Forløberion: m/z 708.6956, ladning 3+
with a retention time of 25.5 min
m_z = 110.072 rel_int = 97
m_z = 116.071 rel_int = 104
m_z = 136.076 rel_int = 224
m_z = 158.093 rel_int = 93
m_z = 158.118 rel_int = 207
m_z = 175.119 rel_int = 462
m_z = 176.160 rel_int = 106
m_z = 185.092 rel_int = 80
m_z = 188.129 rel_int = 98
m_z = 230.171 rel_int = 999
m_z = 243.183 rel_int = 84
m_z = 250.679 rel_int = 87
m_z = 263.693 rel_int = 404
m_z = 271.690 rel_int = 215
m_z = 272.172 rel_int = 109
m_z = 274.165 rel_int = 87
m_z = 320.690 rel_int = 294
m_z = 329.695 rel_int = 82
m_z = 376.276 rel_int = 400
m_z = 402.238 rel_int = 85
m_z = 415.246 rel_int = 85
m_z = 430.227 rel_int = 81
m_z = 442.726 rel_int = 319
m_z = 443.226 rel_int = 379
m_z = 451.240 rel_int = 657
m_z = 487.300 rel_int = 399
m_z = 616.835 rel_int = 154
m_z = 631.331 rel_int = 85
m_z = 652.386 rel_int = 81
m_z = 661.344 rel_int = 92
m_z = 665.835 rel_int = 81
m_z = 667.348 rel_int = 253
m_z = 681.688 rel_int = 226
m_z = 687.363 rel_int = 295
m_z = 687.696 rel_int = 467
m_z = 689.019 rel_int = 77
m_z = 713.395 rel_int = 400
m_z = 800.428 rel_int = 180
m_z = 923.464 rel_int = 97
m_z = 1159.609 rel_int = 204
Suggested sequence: [+229.1629]-RRDEDM[+15.9949]LYSPELAQR [0.90]
Mods: a TMT 6/10/11-plex tag on the N-terminus and oxidation on M6; Elemental formula: C86[13C]4H147N26[15N]O30S; Theoretical neutral mass: 2123.0632 Da; Share of listed intensity explained: 58%; Bonds covered: 6 of 14; From protein: WW domain-binding protein 11 (Wbp11, Q923D5); Position in protein: 229-243; Protein's organism: Mus musculus
Assignments: 175.119 is y1 | 487.300 is y4 | 713.395 is y6 | 800.428 is y7 | 271.690 is b2++ | 451.240 is b5++ | 158.093 is y1-NH3 | 1159.609 is y10-CH4SO | 320.690 is b3-NH3++ | 442.726 is b5-NH3++ | 687.363 is p-CH4SO+++ | 136.076 is immonium Y | 230.171 is whole tag | 687.696 is p-CH4SO+++ M+1

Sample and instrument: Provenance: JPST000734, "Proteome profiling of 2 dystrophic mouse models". The origin of the sample is Mus musculus. Conditions of this sample: strain: C57BL/6 background; material: tibialis anterior muscle; health: mixed: healthy and Duchenne muscular dystrophy models; time: 80 weeks of age; multiplexed genotypes: wild type, mdx, mdx52 (3 mice each); fraction: IEF fraction 60. Enzyme: trypsin. Precursors were fragmented using HCD; instrument: Q Exactive.